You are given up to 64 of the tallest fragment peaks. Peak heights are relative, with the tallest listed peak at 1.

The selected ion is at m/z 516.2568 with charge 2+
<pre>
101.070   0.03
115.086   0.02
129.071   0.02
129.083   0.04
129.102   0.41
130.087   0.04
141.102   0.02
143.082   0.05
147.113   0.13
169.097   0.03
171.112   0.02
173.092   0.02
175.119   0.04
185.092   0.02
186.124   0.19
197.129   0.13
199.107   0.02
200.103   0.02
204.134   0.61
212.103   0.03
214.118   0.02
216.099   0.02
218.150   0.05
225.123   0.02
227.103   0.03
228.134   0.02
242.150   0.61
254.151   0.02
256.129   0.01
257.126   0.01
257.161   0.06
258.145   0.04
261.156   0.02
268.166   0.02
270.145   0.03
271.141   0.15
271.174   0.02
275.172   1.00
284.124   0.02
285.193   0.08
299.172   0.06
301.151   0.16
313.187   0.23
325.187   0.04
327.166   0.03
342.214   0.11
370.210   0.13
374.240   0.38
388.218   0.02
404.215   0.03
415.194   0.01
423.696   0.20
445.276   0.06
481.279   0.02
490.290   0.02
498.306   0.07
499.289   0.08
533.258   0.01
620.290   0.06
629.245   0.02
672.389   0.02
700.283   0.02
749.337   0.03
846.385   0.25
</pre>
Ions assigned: y1-H2O = 129.102, y8 = 846.385, y8++ = 423.696, b2 = 186.124, y1 = 147.113, y6 = 620.290, y2 = 218.150, y1-NH3 = 130.087, b2-NH3 = 169.097, y4 = 404.215, y7 = 749.337, y5 = 533.258
Best hit: GKPESEGEAK [fairly high]
Elemental formula: C42H70N12O18
Monoisotopic mass: 1030.4931 Da
Precursor error: +5.8 ppm
Protein match: Transcription elongation factor A protein-like 4 (TCEAL4, Q96EI5)
Residues: 63-72
Organism: Homo sapiens
Measured neutral mass: 1030.499 Da
Residues whose order the peaks leave open: G1-K2, G7-E8

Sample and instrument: The study's record names Homo sapiens and Mus musculus. Experimental condition: material: pancreatic islets. Protease: trypsin. Instrument: Q Exactive, HCD.